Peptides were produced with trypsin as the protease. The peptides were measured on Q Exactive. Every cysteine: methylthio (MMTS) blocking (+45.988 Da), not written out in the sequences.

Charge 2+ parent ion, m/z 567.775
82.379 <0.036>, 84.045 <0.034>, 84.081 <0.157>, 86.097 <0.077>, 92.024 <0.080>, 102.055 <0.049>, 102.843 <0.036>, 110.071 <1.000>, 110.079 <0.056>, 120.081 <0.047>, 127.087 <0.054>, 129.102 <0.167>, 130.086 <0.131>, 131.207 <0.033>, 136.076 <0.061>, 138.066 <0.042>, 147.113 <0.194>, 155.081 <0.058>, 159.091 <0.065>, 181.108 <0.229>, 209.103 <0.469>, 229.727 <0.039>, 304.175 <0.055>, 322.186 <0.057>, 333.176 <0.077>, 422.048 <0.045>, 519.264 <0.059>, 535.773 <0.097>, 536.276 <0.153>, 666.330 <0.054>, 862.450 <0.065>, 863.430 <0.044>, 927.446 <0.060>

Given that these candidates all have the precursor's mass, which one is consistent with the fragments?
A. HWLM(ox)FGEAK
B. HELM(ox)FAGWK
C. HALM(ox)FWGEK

It's C: HALM(ox)FWGEK.

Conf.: secure, 99%
Ions assigned:
mz,ion
147.113,y1
333.176,y3
519.264,y4
666.330,y5
209.103,b2
322.186,b3
129.102,y1-18
130.086,y1-17
862.450,y7-64
304.175,b3-18
181.108,a2
535.773,precursor-64^2
84.045,immonium E-18
84.081,immonium K-17
86.097,immonium L/I
102.055,immonium E
110.071,immonium H
120.081,immonium F
159.091,immonium W